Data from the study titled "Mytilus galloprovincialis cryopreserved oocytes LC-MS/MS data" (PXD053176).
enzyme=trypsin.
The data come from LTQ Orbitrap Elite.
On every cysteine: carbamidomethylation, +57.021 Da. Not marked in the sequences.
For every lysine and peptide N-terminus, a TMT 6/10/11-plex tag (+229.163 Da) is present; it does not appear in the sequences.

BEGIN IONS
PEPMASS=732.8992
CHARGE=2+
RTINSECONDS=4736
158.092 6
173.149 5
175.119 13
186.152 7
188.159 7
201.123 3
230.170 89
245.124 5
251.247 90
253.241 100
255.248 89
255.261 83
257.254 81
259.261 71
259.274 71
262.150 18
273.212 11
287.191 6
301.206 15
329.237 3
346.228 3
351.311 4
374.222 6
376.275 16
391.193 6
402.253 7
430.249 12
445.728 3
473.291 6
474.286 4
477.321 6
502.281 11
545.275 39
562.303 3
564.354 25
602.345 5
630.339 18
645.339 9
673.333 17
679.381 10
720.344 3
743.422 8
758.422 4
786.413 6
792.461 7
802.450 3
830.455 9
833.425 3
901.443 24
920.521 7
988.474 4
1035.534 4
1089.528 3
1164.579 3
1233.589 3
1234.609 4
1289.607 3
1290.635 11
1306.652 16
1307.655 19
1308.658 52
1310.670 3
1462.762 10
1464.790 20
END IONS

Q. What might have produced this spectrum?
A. AEDQLDSTK, firm, 99%

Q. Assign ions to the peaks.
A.
376.275  y1
477.321  y2
564.354  y3
679.381  y4
792.461  y5
920.521  y6
1164.579  y8
301.206  b1
430.249  b2
545.275  b3
673.333  b4
786.413  b5
901.443  b6
988.474  b7
1089.528  b8
273.212  a1
402.253  a2
645.339  a4
758.422  a5
1464.790  precursor
230.170  cleaved tag